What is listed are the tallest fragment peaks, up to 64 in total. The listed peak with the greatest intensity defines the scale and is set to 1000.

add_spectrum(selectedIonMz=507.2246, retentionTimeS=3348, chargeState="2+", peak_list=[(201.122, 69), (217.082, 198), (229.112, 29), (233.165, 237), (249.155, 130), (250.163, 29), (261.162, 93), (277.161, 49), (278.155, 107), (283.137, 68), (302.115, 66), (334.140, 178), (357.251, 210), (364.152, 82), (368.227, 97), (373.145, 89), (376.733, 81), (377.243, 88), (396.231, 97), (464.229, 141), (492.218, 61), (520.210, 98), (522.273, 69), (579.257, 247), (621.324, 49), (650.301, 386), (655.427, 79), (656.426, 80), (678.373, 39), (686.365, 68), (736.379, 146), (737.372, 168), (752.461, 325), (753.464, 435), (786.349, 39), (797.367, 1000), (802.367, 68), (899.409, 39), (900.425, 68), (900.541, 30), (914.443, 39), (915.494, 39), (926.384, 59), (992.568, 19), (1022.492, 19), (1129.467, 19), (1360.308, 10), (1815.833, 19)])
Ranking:
1. SEFADWMK (99%)
PTMs: none
Chemical formula: C46H64N10O14S
Precursor error: +2.2 ppm
Explained intensity: 40%
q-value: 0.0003
Residues the ladder does not order: S1-E2, M7-K8
Peaks accounted for: 278.155: y_2, 464.229: y_3, 579.257: y_4, 650.301: y_5, 797.367: y_6, 217.082: b_2, 364.152: b_3, 334.140: internal FAD

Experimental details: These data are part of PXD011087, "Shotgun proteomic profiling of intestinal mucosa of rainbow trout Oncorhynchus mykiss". Sample from Oncorhynchus mykiss. Sample details: material: posterior intestinal mucosa; treatment: Yersinia ruckeri biotype 2 (A7959-11) bath exposure; time: 3 days post exposure; extract: FASP tryptic digest. The proteins underwent trypsin digestion. Acquisition instrument: TripleTOF 5600.